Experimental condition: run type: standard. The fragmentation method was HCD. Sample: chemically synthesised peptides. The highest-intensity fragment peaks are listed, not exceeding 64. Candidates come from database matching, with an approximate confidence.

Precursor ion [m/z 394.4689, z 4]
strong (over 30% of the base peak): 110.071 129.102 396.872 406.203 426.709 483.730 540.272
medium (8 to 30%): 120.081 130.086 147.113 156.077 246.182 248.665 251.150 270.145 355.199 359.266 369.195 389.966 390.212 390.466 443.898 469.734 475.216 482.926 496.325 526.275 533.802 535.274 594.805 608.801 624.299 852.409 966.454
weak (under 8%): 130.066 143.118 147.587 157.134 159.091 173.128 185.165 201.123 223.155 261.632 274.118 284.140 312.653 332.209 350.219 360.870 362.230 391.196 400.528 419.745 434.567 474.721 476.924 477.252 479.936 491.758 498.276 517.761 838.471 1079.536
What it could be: {"HRSWGLDNLHLVK": "99%"}
Modified residues: none | Chemical formula: C71H111N23O18 | Theoretical neutral mass: 1573.8477 Da | Share of listed intensity explained: 73% | Measured neutral mass: 1573.846 Da | Stretches of unproven order: S3-W4
Explained peaks: 110.071 imm. H; 129.102 y1-H2O; 130.086 y1-NH3; 147.113 y1; 147.587 b2++; 159.091 imm. W; 223.155 LH-CO internal; 246.182 y2; 248.665 y4++; 251.150 LH internal; 274.118 SW internal; 284.140 b4++; 312.653 b5++; 350.219 HLV internal; 359.266 y3; 362.230 y6++; 369.195 b6++; 389.966 p-H2O++++; 390.212 p-NH3++++; 390.466 p-NH3++++ isotope; 406.203 b10+++; 419.745 y7++; 426.709 b7++; 443.898 b11+++; 474.721 b8-H2O++; 475.216 b8-NH3++; 476.924 b12+++; 479.936 y12+++; 483.730 b8++; 496.325 y4; 540.272 b9++; 608.801 b10++; 624.299 b5; 838.471 y7; 852.409 b7; 966.454 b8; 1079.536 b9